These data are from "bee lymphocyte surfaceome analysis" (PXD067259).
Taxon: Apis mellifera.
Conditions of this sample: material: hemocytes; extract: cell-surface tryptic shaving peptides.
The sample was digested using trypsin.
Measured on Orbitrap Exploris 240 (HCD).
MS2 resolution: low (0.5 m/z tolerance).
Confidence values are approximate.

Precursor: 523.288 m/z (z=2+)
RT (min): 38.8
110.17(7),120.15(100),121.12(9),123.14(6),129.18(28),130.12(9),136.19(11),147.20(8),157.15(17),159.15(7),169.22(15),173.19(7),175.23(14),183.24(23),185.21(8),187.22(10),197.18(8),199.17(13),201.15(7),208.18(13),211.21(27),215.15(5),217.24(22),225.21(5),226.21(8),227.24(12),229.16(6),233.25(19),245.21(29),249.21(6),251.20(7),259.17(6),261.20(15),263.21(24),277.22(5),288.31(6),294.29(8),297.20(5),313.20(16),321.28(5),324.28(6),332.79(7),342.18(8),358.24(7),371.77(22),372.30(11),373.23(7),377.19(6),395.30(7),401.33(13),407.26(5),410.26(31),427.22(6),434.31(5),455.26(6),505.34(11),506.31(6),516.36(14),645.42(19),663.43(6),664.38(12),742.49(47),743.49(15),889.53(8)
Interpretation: GVFPEDILR (secure, 99%)
Chemical formula: C48H76N12O14; Calculated monoisotopic mass: 1044.5604 Da; Intensity explained: 36%; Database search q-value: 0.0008; Precursor neutral mass: 1044.561 Da
Fragment annotation: imm(F) at 120.15 | y_6 at 742.49 | a_2 at 129.18 | y_6++ at 371.77 | y_5 at 645.42 | b_2 at 157.15 | y_6 13C at 743.49 | y_4 at 516.36 | y_1 at 175.23 | y_3 at 401.33 | y_7 at 889.53 | y_2 at 288.31